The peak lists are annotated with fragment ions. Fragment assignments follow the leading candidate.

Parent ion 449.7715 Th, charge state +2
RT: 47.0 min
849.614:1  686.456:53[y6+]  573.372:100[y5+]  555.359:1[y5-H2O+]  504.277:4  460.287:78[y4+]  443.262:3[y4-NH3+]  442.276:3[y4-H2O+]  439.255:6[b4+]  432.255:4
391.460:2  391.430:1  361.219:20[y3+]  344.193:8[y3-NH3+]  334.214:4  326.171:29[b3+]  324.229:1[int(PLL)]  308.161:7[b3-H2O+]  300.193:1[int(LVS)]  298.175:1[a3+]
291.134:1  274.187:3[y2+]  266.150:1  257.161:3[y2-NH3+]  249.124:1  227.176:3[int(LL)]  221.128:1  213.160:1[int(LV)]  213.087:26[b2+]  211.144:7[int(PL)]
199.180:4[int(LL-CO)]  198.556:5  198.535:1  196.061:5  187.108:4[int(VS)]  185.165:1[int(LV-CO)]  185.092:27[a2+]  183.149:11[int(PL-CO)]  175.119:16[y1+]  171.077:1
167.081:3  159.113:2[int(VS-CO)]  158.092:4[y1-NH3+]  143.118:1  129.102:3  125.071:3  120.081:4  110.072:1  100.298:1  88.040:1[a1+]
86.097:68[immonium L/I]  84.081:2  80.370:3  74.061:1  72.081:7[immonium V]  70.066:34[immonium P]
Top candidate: DPLLVSVR
Conf.: 99%
Modifications: none
Molecular formula: C40H71N11O12
Theoretical neutral mass: 897.5284 Da
Precursor error: +0.1 ppm
Backbone bonds with an ion: 6 of 7
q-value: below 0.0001

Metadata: Sample conditions: organism: Treponema phagedenis; material: cell pellet. The proteins had been digested by trypsin. Run on Q Exactive.